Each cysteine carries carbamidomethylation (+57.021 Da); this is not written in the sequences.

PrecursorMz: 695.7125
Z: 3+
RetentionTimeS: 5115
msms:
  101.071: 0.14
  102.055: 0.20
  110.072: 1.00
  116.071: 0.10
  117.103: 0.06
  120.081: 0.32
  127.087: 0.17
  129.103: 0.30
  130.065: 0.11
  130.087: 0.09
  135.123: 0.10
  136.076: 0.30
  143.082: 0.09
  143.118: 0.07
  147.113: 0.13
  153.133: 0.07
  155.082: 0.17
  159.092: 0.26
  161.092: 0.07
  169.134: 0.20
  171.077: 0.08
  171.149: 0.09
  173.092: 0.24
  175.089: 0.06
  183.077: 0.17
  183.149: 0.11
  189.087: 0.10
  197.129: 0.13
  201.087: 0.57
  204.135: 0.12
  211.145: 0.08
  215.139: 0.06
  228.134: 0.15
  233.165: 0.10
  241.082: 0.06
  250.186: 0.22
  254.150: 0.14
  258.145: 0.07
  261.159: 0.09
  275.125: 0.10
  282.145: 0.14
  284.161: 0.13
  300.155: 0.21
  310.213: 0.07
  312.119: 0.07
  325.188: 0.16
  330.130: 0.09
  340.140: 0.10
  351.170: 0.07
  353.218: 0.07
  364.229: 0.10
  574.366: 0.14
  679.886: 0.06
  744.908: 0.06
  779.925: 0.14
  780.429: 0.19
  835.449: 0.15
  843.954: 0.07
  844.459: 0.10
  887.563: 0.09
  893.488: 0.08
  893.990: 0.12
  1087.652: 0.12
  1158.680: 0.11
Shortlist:
* EAVVQAEEAAAEITRKLEK (very strong)
Modified residues: none
Chemical formula: C89H153N25O32
Cleavages seen: 9 of 18
Protein: Nucleolar protein 56 (Nop56, Q9D6Z1)
Measured neutral mass: 2084.116 Da
Order taken from the database: E1-A2, A6-E7, E8-A9, A11-E12, I13-E18
Assigned peaks: 201.09: b2+, 129.10: y1-H2O+, 173.09: a2+, 300.16: b3+, 102.06: a1+, 780.43: y14++ isotope, 183.08: b2-H2O+, 835.45: y15-NH3++, 101.07: Imm-Q, 282.15: b3-H2O+, 779.93: y14++, 147.11: y1+, 893.99: y16++ isotope, 1087.65: y9+, 130.07: y2-NH3++, 1158.68: y10+, 844.46: y15++ isotope, 130.09: y1-NH3+, 330.13: int(AEE), 887.56: y7+, 893.49: y16++, 312.12: int(AEE-H2O), 258.15: y2-H2O+, 843.95: y15++, 679.89: y12++

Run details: Derived from Mus musculus. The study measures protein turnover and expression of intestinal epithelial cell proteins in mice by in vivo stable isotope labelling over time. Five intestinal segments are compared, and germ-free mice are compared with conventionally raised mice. Recorded for this sample: fraction: SAX fraction pH 3. The proteins were cleaved with trypsin. The technique used to fragment the peptides was HCD.